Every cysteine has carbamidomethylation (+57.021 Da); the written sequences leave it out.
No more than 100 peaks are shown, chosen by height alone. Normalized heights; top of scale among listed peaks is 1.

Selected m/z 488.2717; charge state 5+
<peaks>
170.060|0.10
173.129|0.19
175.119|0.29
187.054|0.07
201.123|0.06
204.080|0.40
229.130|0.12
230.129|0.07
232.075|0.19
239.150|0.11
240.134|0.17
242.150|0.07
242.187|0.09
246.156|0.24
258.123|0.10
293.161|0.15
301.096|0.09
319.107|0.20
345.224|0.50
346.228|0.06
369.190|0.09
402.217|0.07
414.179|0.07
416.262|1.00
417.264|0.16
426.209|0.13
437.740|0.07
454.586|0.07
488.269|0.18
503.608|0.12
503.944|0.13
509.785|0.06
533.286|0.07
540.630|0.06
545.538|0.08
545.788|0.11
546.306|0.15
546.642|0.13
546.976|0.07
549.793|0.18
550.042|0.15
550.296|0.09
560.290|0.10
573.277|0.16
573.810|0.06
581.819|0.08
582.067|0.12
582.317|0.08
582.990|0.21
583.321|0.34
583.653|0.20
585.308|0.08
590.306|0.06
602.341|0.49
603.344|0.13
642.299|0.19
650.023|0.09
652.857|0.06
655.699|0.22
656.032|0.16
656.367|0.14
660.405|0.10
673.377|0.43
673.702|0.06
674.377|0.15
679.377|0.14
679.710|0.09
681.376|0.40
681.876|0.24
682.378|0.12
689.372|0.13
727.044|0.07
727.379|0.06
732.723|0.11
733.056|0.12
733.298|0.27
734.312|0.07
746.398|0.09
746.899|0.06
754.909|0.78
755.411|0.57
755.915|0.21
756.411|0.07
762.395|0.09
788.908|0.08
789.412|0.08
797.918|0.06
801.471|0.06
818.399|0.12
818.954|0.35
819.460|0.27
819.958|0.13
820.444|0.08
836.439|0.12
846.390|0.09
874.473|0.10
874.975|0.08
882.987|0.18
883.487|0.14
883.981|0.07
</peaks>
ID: LKCASLQKFGERAFKAWAVAR
How sure: 0.99
Formula: C111H177N33O27S
Matched intensity: 71%
Bonds covered: 15 of 20
Source protein: Albumin (ALB, P02768)
Position in protein: 222-242
Protein's organism: Homo sapiens
Order taken from the database: L1-K2, G10-F14
Interpreted peaks: 173.129 int(SL-CO), 175.119 y1, 201.123 int(SL), 204.080 int(CA-CO), 229.130 y2-NH3, 230.129 int(AW-CO), 232.075 int(CA), 242.150 int(LQ), 242.187 b2, 246.156 y2, 258.123 int(AW), 293.161 y5-NH3^2, 301.096 int(CAS-H2O), 319.107 int(CAS), 345.224 y3, 346.228 y3+i, 402.217 b3, 416.262 y4, 417.264 y4+i, 454.586 y12^3, 488.269 precursor^5, 503.608 y13^3, 503.944 y13^3+i, 533.286 int(FKAW), 546.306 y14^3, 546.642 y14^3+i, 546.976 y14^3+2i, 560.290 b5, 585.308 y5-NH3, 602.341 y5, 603.344 y5+i, 655.699 y17^3, 656.032 y17^3+i, 656.367 y17^3+2i, 673.377 b6, 674.377 b6+i, 679.377 y18^3, 679.710 y18^3+i, 681.376 y12^2, 681.876 y12^2+i, 682.378 y12^2+2i, 732.723 y19^3, 733.056 y19^3+i, 746.398 y13-NH3^2, 746.899 y13-NH3^2+i, 754.909 y13^2, 755.411 y13^2+i, 755.915 y13^2+2i, 756.411 y13^2+3i, 801.471 y7, 818.954 y14^2, 819.460 y14^2+i, 819.958 y14^2+2i, 874.473 b15-NH3^2, 874.975 b15-NH3^2+i, 882.987 b15^2, 883.487 b15^2+i, 883.981 b15^2+2i

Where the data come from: Sampled organism(s): Homo sapiens. Sample conditions: strain: primary adipose-derived stem cells; medium: StemPro E8 serum- and albumin-free medium; time: 24 h preconditioning; method: nanoUPLC C18 reversed phase, Q Exactive Plus, positive mode, label-free. The digesting enzyme was trypsin. Spectra were acquired by HCD fragmentation.